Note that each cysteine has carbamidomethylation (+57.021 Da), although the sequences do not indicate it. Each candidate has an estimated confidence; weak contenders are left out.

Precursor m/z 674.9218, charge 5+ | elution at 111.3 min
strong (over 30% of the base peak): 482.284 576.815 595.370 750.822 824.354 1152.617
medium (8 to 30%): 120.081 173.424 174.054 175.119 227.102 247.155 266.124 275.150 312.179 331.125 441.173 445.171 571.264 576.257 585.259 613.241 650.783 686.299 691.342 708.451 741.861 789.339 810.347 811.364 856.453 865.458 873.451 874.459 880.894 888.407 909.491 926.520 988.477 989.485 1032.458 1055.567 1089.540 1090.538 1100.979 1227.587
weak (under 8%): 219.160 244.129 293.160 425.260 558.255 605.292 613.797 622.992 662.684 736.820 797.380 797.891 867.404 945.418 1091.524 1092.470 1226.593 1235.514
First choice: HQCSYLVGSHMAEFLQTGGDPEW(diox)LLGLHR (90%)
Modified residues: dioxidation on W23 | Chemical formula: C148H220N42O45S2 | Matched intensity: 70% | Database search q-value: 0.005 | Protein match: Sestrin-2 (SESN2, P58004) | Protein's organism: Homo sapiens | Observed mass: 3369.573 Da | Order not shown by the fragments: H1-Q2, C3-L6, G18-D20
Marked peaks: 750.822 b13++ | 482.284 y4 | 576.815 y9++ | 824.354 b14++ | 1152.617 y9 | 595.370 y5 | 686.299 b12++ | 445.171 internal PEW(diox) | 708.451 y6 | 585.259 b10++ | 926.520 y7 | 650.783 b11++ | 120.081 F immonium | 312.179 y2 | 1055.567 y8 | 175.119 y1 | 789.339 b6 | 266.124 b2 | 691.342 y12++ | 888.407 b7 | 1032.458 b9 | 227.102 internal PE | 741.861 y13++ | 576.257 b10-H2O++ | 880.894 b15++ | 909.491 y7-NH3 | 331.125 internal TGGD | 1100.979 b20-H2O++ | 797.380 y14-NH3++ | 558.255 internal PEW(diox)L | 244.129 internal VGS | 945.418 b8 | 425.260 y3

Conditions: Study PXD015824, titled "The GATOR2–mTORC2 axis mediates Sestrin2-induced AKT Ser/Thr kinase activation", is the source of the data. The biological material was derived from Homo sapiens. The sample: strain: HepG2; material: cell lysate; extract: anti-Flag pull-down; time: 24 h after adenovirus. Digest: trypsin. Tandem mass spectra were obtained on Orbitrap Fusion by means of HCD fragmentation.